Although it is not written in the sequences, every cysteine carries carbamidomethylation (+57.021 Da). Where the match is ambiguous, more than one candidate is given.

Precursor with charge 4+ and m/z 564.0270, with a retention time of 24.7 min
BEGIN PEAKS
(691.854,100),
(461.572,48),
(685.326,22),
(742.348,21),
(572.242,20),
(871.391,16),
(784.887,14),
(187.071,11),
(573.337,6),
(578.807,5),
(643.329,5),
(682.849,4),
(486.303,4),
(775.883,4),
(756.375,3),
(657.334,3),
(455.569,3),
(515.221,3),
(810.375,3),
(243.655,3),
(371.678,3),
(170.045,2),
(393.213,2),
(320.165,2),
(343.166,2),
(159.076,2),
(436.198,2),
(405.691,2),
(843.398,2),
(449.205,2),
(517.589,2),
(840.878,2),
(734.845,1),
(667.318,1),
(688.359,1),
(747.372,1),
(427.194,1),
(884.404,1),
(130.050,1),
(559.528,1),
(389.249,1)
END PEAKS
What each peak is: 389.249 (y3); 486.303 (y4); 243.655 (y4++); 573.337 (y5); 688.359 (y6); 393.213 (y7++); 578.807 (y11++); 643.329 (y12++); 691.854 (y13++); 461.572 (y13+++); 756.375 (y14++); 784.887 (y15++); 515.221 (b4); 572.242 (b5); 685.326 (b6); 343.166 (b6++); 742.348 (b7); 371.678 (b7++); 871.391 (b8); 436.198 (b8++); 734.845 (b14++); 840.878 (b16++); 884.404 (b17++); 682.849 (y13-H2O++); 747.372 (y14-H2O++); 775.883 (y15-H2O++); 667.318 (b6-H2O); 427.194 (b8-H2O++); 657.334 (a6); 843.398 (a8); 559.528 (prec-H2O++++); 159.076 (AS internal); 187.071 (GE internal)
ID: RNEDGLGEPEGRASPDSPLTR (very strong, 99%)
Mods: none
Molecular formula: C91H149N31O36
Precursor neutral mass: 2252.079 Da

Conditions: Recorded for this sample: run type: standard. Ions fragmented via HCD. The peptides are synthetic standards.